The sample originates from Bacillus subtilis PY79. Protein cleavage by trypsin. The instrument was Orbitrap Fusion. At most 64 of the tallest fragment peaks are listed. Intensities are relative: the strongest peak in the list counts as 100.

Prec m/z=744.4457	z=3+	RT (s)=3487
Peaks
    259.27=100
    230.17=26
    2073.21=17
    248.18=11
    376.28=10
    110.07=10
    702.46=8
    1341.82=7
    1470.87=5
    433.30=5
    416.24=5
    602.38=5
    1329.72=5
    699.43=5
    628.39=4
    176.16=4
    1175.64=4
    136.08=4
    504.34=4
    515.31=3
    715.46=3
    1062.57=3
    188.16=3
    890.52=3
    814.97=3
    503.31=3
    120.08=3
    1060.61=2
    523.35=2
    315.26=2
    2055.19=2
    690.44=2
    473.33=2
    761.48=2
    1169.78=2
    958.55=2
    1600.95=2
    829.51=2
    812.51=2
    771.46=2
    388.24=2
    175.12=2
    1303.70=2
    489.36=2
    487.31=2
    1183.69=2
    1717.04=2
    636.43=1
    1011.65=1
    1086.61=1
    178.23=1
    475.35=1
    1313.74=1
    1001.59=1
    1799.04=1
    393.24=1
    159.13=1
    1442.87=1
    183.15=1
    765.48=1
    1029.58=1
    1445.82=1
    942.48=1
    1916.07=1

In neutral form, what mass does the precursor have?
2230.315 Da, which is the difference m/z − 1.00728 multiplied by 3.

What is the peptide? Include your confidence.
[TMT6plex]-GEVLALK[TMT6plex]GDEASVAGK[TMT6plex]
Match confidence: confident

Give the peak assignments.
376.28 (y1) | 433.30 (y2) | 504.34 (y3) | 690.44 (y5) | 761.48 (y6) | 890.52 (y7) | 1062.57 (y9) | 1717.04 (y13) | 416.24 (b2) | 515.31 (b3) | 628.39 (b4) | 699.43 (b5) | 812.51 (b6) | 1169.78 (b7) | 1341.82 (b9) | 1470.87 (b10) | 771.46 (b11^2+) | 814.97 (b12^2+) | 1799.04 (b14) | 388.24 (a2) | 487.31 (a3) | 1442.87 (a10) | 230.17 (tag ion)

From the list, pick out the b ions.
b2, b3, b4, b5, b6, b7, b9, b10, b11, b12 and b14.